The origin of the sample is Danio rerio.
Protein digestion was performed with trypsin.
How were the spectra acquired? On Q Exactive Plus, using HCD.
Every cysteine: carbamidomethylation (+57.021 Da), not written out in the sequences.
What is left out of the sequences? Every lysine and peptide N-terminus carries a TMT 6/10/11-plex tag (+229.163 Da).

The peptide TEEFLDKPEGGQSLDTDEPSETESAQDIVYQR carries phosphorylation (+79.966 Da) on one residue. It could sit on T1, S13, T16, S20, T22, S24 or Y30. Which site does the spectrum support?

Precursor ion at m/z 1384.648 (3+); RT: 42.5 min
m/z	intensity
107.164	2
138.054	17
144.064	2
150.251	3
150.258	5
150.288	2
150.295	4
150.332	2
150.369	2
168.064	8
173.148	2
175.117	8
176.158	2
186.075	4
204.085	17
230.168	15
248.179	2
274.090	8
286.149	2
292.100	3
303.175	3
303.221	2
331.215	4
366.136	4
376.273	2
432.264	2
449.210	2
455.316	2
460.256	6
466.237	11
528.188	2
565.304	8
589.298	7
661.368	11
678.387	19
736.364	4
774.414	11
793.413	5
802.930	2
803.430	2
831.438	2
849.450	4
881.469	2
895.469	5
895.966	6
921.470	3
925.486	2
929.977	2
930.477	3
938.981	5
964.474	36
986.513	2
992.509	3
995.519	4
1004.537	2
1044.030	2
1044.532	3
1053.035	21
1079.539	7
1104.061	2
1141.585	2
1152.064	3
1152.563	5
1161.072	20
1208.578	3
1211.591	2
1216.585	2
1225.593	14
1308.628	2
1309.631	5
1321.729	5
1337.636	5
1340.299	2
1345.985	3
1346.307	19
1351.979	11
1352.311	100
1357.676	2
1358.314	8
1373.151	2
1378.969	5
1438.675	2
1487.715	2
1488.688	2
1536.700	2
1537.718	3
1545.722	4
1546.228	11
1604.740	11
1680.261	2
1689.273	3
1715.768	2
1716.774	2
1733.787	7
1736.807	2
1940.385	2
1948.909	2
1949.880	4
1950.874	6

The modification must be on S20, not on T22, to fit y11 at 1309.631 and y12 at 1438.675. Localization to S20 is in line with b17++ at 1161.072 and b18++ at 1225.593; localization to T16 is not. The ions y9 at 1079.539, y10 at 1208.578 and y11 at 1309.631 fit S20 and not S24. S20 is the modified position, so the peptide reads TEEFLDKPEGGQSLDTDEPS(ph)ETESAQDIVYQR.

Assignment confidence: 0.98
Interpreted peaks: 175.12 = y1, 230.17 = tag ion, 286.15 = y2-NH3, 303.18 = y2, 303.22 = a1, 331.22 = b1, 432.26 = a2, 449.21 = y3-NH3, 455.32 = internal KP, 460.26 = b2, 466.24 = y3, 565.30 = y4, 589.30 = b3, 661.37 = b7++, 678.39 = y5, 736.36 = b4, 774.41 = b9++, 793.41 = y6, 802.93 = b10++, 803.43 = b10++ M+1, 831.44 = b11++, 849.45 = b5, 895.47 = b12++, 895.97 = b12++ M+1, 921.47 = y7, 929.98 = b13-H2O++, 930.48 = b13-H2O++ M+1, 938.98 = b13++, 964.47 = b6, 986.51 = b14-H2O++, 992.51 = y8, 995.52 = b14++, 1044.03 = b15-H2O++, 1044.53 = b15-H2O++ M+1, 1053.04 = b15++, 1079.54 = y9, 1152.06 = b17-H2O++, 1152.56 = b17-NH3++, 1161.07 = b17++, 1208.58 = y10, 1216.59 = b18-H2O++, 1225.59 = b18++, 1308.63 = b20-H3PO4++, 1309.63 = y11, 1321.73 = b7, 1351.98 = p-H3PO4+++, 1373.15 = b21-H3PO4++, 1378.97 = p-NH3+++, 1438.68 = y12, 1545.72 = y26-H3PO4++, 1546.23 = y26-H3PO4++ M+1, 1604.74 = y14-H3PO4, 1733.79 = y15-H3PO4